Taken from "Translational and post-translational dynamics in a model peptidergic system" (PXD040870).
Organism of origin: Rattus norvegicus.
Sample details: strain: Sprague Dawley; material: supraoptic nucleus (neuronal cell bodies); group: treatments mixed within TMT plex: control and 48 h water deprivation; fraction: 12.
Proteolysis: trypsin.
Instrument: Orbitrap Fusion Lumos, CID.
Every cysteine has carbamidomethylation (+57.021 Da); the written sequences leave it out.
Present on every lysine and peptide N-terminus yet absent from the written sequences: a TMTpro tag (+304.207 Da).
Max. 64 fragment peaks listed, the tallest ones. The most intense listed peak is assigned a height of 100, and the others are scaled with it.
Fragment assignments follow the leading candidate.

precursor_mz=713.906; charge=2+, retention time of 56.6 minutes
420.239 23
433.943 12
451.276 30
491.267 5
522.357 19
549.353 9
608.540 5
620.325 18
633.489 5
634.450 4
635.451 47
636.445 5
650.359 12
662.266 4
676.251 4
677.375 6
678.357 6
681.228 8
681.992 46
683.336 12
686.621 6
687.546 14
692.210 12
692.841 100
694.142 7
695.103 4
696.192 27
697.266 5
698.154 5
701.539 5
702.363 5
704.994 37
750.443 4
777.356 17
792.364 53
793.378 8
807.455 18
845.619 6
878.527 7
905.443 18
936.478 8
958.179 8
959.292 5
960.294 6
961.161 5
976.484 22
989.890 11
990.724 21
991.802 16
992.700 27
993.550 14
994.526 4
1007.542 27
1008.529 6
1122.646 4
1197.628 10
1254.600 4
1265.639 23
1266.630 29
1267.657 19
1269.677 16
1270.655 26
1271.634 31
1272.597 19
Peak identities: y2 522.357, y3 635.451, y4 750.443, y5 807.455, y7 1007.542, b1 420.239, b2 491.267, b3 620.325, b5 792.364, b6 905.443, b7 976.484, y3 13C 636.445, b5 13C 793.378, y7 13C 1008.529
Sequences that fit:
1. DAEGDIAK | confident, 99%
Modified residues: only the fixed ones
Molecular formula: C49[13C]14H105N11[15N]4O21
Share of listed intensity explained: 27%
Backbone bonds with an ion: 7 of 7
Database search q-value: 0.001
Stretches of unproven order: none